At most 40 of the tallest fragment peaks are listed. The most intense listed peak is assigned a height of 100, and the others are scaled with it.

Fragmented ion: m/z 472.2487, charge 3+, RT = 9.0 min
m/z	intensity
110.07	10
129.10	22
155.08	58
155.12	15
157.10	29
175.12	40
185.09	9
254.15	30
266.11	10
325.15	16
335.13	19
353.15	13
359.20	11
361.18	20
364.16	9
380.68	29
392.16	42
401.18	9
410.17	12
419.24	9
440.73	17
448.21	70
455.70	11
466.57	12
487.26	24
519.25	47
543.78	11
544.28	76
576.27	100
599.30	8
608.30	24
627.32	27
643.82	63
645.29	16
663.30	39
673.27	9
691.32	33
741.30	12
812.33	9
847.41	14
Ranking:
1. KAEEEELARPSR (prob. 90%)
Modifications: none; Elemental formula: C58H99N19O22; Calculated monoisotopic mass: 1413.7212 Da; Mass error: +2.2 ppm; Explained intensity: 16%; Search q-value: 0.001; From protein: Latent-transforming growth factor beta-binding protein 2 (LTBP2, Q28019); Protein positions: 731-742; Species: Bos taurus; Residues whose order the peaks leave open: E4-R9, P10-S11
Annotation: y1 (175.12) | y3 (359.20) | precursor-NH3+++ (466.57) | y9++ (543.78) | y10-H2O++ (599.30) | y10++ (608.30) | y11++ (643.82)

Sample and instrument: Source organism: Bos taurus. Digestion: trypsin. Acquired on Q Exactive HF with HCD.